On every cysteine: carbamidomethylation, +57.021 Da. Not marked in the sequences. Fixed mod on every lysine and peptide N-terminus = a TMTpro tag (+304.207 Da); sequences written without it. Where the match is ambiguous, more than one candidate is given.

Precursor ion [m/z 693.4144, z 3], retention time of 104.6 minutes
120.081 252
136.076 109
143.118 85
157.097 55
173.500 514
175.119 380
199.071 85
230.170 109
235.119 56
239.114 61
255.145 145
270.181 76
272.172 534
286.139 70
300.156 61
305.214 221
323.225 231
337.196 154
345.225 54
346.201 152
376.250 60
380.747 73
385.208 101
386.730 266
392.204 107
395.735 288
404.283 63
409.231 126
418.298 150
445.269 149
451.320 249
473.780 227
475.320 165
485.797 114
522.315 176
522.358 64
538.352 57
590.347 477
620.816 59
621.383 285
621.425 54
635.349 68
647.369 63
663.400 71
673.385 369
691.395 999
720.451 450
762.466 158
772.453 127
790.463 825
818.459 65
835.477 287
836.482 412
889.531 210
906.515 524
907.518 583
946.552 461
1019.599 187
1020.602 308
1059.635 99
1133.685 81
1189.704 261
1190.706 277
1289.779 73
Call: GLDTVVGLLADVVLHPR
Assignment confidence: confident
Precursor mass error: -0.3 ppm | Bond coverage: 15 of 16 | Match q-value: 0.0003 | Protein match: Mitochondrial-processing peptidase subunit alpha (Pmpca, P20069) | Protein positions: 158-174 | Measured neutral mass: 2077.221 Da | Residues the ladder does not order: G1-L2
What each peak is: 157.097 = internal VG, 175.119 = y1, 235.119 = internal HP, 255.145 = y2-17, 270.181 = internal VGL, 272.172 = y2, 286.139 = internal ADV, 300.156 = internal LAD, 305.214 = cleaved tag, 385.208 = internal ADVV, 392.204 = y3-17, 409.231 = y3, 475.320 = b2, 522.315 = y4, 590.347 = b3, 621.383 = y5, 663.400 = a4, 673.385 = b4-18, 691.395 = b4, 720.451 = y6, 762.466 = a5, 772.453 = b5-18, 790.463 = b5, 818.459 = y7-17, 835.477 = y7, 889.531 = b6, 906.515 = y8, 907.518 = y8 M+1, 946.552 = b7, 1019.599 = y9, 1059.635 = b8, 1189.704 = y11, 1190.706 = y11 M+1

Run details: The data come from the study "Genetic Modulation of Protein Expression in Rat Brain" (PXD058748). Derived from Rattus norvegicus. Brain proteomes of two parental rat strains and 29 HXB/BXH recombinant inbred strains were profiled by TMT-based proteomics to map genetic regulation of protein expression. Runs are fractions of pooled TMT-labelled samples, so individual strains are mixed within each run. Recorded for this sample: material: whole brain. Protein cleavage by trypsin. Run on Orbitrap Fusion, fragmented with HCD.